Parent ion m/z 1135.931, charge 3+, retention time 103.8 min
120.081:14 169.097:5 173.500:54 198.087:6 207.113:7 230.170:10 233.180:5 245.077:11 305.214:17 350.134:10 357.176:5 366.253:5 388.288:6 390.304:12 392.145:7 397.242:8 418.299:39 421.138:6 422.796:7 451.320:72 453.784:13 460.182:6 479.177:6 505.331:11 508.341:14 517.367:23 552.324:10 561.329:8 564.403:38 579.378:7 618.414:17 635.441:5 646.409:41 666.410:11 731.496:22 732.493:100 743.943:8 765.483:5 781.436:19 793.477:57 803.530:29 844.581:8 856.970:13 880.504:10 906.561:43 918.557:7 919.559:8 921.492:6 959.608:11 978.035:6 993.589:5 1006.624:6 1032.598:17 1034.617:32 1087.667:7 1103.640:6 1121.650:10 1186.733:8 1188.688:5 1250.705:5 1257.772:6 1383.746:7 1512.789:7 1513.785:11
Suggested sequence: (+304.21)-IVEFLQSFDEITAM(+15.99)TGDGVNDAPALK(+304.21)
Certainty: confident, 99%
Alternative assignments: nothing close
Theoretical neutral mass: 3404.7671 Da
Intensity explained: 67%
Backbone bonds with an ion: 17 of 25
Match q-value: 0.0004
Neutral mass: 3404.771 Da
Residues the ladder does not order: F8-D9, I11-D17, G18-V19
Fragment matches: F immonium at 120.081; AP internal at 169.097; DE internal at 245.077; whole tag at 305.214; SFD internal at 350.134; a1 at 390.304; FDE internal at 392.145; b1 at 418.299; M(+15.99)TGD internal at 421.138; y1 at 451.320; SFDE internal at 479.177; b2 at 517.367; y2 at 564.403; a3 at 618.414; y3 at 635.441; b3 at 646.409; y4 at 732.493; a4 at 765.483; b4 at 793.477; y5 at 803.530; b5 at 906.561; y6 at 918.557; a6 at 1006.624; y7 at 1032.598; b6 at 1034.617; b7-H2O at 1103.640; b7 at 1121.650; y9 at 1188.688; b8-H2O at 1250.705; b9 at 1383.746; b10 at 1512.789; b10 13C at 1513.785

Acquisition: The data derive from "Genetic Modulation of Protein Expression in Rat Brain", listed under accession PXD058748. Species: Rattus norvegicus. Brain proteomes of two parental rat strains and 29 HXB/BXH recombinant inbred strains were profiled by TMT-based proteomics to map genetic regulation of protein expression. Runs are fractions of pooled TMT-labelled samples, so individual strains are mixed within each run. Sample details: material: whole brain. Proteins were digested with trypsin. Acquired on Orbitrap Fusion with HCD.